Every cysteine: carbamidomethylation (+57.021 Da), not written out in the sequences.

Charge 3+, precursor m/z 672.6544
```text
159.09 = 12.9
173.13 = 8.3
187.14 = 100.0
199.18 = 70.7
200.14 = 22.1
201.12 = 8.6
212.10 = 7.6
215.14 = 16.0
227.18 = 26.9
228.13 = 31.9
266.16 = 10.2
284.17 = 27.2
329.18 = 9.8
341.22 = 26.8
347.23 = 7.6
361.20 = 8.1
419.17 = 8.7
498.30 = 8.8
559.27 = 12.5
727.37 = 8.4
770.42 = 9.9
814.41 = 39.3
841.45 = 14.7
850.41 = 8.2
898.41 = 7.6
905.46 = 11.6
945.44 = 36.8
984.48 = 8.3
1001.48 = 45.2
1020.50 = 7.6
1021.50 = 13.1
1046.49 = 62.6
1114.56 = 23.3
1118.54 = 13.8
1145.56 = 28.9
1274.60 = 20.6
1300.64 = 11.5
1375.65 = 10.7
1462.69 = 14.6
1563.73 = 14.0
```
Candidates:
1) TLGADEEWICATQGHSIK | 0.90
Modified residues: only the fixed ones
Theoretical neutral mass: 2014.9418 Da
Mass error: -0.2 ppm
Bonds covered: 7 of 17
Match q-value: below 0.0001
Taxon: Saccharomyces cerevisiae
Measured neutral mass: 2014.941 Da
Labelled peaks: 347.23: y3+; 770.42: y7+; 841.45: y8+; 1001.48: y9+; 1114.56: y10+; 1300.64: y11+; 215.14: b2+; 187.14: a2+; 159.09: W immonium
Probable co-eluting peptide: IINLTSTEVTMSNDTIHK [z=3] - 227.18: b2+; 284.17: y2+; 341.22: b3+; 498.30: y4+; 727.37: y6+; 814.41: y7+; 945.44: y8+; 1046.49: y9+; 1145.56: y10+; 1274.60: y11+; 1375.65: y12+; 1462.69: y13+; 1563.73: y14+

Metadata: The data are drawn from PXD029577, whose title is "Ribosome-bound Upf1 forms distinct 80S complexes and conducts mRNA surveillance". The biological material was derived from Saccharomyces cerevisiae. Experimental condition: method: Orbitrap Fusion Lumos, C-terminal FLAG tag dataset. The digestion used trypsin.